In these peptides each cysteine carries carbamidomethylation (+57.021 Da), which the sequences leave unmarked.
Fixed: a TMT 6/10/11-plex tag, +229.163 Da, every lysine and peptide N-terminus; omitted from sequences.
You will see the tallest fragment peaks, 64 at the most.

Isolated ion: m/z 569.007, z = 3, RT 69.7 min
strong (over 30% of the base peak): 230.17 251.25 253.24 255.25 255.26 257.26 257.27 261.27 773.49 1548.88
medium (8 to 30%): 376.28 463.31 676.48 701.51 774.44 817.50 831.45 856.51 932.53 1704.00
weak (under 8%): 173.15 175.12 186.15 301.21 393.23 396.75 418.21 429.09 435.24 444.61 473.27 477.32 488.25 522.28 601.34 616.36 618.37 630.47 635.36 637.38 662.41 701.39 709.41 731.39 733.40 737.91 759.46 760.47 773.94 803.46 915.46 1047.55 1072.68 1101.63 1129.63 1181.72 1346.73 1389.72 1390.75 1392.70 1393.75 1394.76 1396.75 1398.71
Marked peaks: {"376.28": "y1 +K", "463.31": "y2 +S", "760.47": "y5 +PSL", "817.50": "y6 +G", "932.53": "y7 +D", "1047.55": "y8 +N[+0.9840]", "301.21": "b1 +A", "773.49": "b3 +KN[+0.9840]", "473.27": "b5^2+ +DG", "1129.63": "b7 +PS", "630.47": "a2", "1101.63": "a7", "230.17": "tag ion"}
Candidate peptides:
1. AKN[+0.9840]DGPSLSK, 0.85
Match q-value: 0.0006
Protein match: H15 domain-containing protein (A0A3Q2DWY9)
Protein positions: 25-34
Measured neutral mass: 1703.999 Da
Residues whose order the peaks leave open: P6-S7

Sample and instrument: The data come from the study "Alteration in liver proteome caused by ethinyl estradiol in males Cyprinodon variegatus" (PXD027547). This one is from Cyprinodon variegatus. Experimental condition: run type: fraction series; material: liver; sex: male; TMT mix: 5 ethinyl estradiol 100 ng/L pools and 5 solvent control (DMSO) pools; time: 7 days exposure. The protease here was trypsin. What were the spectra measured on? LTQ Orbitrap Elite.